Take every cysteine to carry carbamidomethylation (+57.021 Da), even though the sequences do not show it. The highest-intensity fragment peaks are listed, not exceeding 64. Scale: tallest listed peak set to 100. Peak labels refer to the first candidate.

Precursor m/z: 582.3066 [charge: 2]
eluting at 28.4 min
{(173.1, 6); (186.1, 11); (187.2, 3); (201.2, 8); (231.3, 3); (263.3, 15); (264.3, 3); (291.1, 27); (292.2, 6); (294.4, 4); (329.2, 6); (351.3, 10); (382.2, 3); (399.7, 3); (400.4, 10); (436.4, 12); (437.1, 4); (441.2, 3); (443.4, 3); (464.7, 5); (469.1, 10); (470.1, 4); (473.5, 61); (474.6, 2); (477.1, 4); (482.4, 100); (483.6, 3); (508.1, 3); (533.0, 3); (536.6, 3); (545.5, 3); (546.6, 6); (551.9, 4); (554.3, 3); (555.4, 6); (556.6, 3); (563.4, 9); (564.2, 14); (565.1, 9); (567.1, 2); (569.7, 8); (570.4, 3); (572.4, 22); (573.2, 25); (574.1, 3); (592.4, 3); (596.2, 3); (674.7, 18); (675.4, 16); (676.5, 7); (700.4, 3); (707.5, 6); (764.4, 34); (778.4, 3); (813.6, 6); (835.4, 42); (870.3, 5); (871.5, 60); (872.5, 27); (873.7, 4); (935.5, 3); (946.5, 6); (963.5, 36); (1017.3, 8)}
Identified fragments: [(173.1, "a2"), (201.2, "b2"), (294.4, "y2"), (329.2, "b3"), (351.3, "y3"), (382.2, "b4-18"), (400.4, "b4"), (473.5, "y9-18^2"), (482.4, "y9^2"), (554.3, "b6-18"), (572.4, "b6"), (573.2, "prec-18^2"), (592.4, "y5"), (700.4, "b7"), (707.5, "y6"), (764.4, "y7"), (813.6, "b8"), (835.4, "y8"), (946.5, "y9-17"), (963.5, "y9")]
Matches:
* TVQAGDQLGFK | 0.99
Modified residues: none
Monoisotopic mass: 1162.5982 Da
Explained intensity: 53%

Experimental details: Organism of origin: Verticillium longisporum. The sample: strain: Vl43; material: culture supernatant (exoproteome); medium: simulated xylem medium; time: 4 days in test medium after 4 days pre-culture. Digestion protease: trypsin. Tandem mass spectra were obtained on LTQ Orbitrap Velos by means of CID fragmentation. Expect fragment mass errors of up to 0.5 m/z.